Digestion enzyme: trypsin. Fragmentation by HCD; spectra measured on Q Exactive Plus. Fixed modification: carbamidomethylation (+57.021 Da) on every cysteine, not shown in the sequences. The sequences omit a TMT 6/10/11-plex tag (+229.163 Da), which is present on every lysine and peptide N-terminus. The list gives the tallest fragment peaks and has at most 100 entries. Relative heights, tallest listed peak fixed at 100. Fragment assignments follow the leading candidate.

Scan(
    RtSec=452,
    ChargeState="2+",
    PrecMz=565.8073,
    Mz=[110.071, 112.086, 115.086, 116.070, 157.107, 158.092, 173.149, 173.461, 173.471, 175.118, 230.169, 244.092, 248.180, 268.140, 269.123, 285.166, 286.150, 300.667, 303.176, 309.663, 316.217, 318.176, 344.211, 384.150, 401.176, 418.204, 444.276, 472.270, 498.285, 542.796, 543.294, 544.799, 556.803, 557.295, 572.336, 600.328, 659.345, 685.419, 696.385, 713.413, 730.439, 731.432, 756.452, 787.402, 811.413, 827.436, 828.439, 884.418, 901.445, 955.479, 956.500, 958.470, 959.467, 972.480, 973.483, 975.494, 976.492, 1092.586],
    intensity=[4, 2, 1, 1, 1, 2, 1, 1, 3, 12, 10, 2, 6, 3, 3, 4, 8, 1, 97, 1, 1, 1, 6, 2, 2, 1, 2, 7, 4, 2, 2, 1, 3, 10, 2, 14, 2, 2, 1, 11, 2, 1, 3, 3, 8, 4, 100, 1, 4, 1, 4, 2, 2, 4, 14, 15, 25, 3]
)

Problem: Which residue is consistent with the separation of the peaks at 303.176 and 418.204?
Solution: The distance between the peaks is 115.028, which fits the residue mass of aspartate (D), 115.027.

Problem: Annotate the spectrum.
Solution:
immonium R-NH3: 112.086
y1-H2O+: 157.107
y1-NH3+: 158.092
y1+: 175.118
tag ion: 230.169
internal-DQ: 244.092
y2-H2O+: 285.166
y2-NH3+: 286.150
y2+: 303.176
a1+: 316.217
b1+: 344.211
y3-NH3+: 401.176
y3+: 418.204
a2+: 444.276
b2+: 472.270
precursor-H2O++: 556.803
precursor-NH3++: 557.295
a3+: 572.336
b3+: 600.328
y5+: 659.345
a4+: 685.419
b4-NH3+: 696.385
b4+: 713.413
y6+: 787.402
b5-NH3+: 811.413
b5+: 828.439
b6+: 956.500

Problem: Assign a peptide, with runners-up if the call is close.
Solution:
#1 NQQLDQR | 99%